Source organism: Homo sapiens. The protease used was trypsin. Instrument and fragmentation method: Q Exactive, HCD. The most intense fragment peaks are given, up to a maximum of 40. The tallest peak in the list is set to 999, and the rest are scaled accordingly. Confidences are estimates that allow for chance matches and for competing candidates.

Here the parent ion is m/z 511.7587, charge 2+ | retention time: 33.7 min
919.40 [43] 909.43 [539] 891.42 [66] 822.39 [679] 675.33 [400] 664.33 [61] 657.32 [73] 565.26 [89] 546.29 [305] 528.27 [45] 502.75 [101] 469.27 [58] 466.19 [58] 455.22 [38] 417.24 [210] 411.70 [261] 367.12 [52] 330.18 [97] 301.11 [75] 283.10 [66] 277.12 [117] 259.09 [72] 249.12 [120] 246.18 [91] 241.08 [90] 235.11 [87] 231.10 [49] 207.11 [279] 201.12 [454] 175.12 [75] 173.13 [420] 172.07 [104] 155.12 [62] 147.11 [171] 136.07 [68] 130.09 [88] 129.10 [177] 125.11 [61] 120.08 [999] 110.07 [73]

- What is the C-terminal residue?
  It is lysine (K).

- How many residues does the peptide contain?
  Its length is 9 residues.

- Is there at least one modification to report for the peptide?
  No, none.

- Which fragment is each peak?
  120.08: F immonium, 129.10: y_1-H2O, 130.09: y_1-NH3, 147.11: y_1, 172.07: internal-GN, 173.13: a_2, 201.12: b_2, 207.11: internal-SF-CO, 231.10: internal-EE-CO, 235.11: internal-SF, 241.08: internal-EE-H2O, 246.18: y_2, 249.12: internal-FE-CO, 259.09: internal-EE, 277.12: internal-FE, 283.10: internal-EGN-H2O, 301.11: internal-EGN, 330.18: b_3-H2O, 411.70: y_7^2, 417.24: y_4, 455.22: y_8^2, 502.75: precursor-H2O^2, 528.27: y_5-H2O, 546.29: y_5, 657.32: y_6-H2O, 675.33: y_6, 822.39: y_7, 891.42: y_8-H2O, 909.43: y_8

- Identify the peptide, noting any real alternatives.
  #1 LSFEEGNVK, 99%

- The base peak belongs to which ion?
  m/z 120.08, ion F immonium, the immonium ion of phenylalanine.

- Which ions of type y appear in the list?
  y1, y2, y4, y5, y6, y7 and y8.

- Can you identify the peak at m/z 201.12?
  m/z 201.12: b_2, the first 2 residues (LS), charge 1+.